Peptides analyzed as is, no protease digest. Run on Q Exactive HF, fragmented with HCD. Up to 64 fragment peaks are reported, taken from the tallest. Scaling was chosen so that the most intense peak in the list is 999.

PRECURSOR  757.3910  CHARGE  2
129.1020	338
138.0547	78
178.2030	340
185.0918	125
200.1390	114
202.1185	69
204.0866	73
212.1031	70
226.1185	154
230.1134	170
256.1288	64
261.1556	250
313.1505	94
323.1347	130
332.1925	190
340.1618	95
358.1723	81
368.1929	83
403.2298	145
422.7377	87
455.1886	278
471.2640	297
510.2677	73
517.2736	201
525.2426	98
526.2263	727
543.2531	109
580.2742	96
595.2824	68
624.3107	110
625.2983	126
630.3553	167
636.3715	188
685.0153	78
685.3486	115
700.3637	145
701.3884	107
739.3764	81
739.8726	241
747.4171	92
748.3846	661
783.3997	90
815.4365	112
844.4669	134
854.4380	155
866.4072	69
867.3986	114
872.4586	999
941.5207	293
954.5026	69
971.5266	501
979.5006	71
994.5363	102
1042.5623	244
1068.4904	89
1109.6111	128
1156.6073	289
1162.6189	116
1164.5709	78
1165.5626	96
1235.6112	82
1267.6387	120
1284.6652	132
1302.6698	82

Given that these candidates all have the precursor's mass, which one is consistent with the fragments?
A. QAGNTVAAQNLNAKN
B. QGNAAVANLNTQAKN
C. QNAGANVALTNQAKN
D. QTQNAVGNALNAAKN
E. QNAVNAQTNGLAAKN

QTQNAVGNALNAAKN, listed as D.

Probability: 0.99
Explained peaks: 872.4586 y9 | 526.2263 b5-17 | 748.3846 p-18(2+) | 971.5266 y10 | 1156.6073 y12 | 455.1886 b4-17 | 261.1556 y2 | 1042.5623 y11 | 517.2736 y5 | 332.1925 y3 | 230.1134 b2 | 630.3553 y6 | 403.2298 y4 | 1284.6652 y13 | 625.2983 b6-17 | 1267.6387 y13-17 | 200.1390 int(AK) | 867.3986 b9-17 | 815.4365 y8 | 624.3107 b6-18 | 543.2531 b5 | 701.3884 y7 | 525.2426 b5-18 | 1165.5626 b12-17 | 340.1618 b3-18 | 1235.6112 b13-18 | 358.1723 b3 | 1164.5709 b12-18 | 979.5006 b10-18 | 212.1031 b2-18 | 202.1185 a2 | 866.4072 b9-18 | 954.5026 y10-17
Another precursor seems to contribute: KDPPPPPPPAPAPAPPPPRPPPS, charge 3, m/z 757.75; its peaks: 747.4171 y7 | 844.4669 y8 | 941.5207 y9 | 994.5363 b10 | 1109.6111 y11 | 1162.6189 b12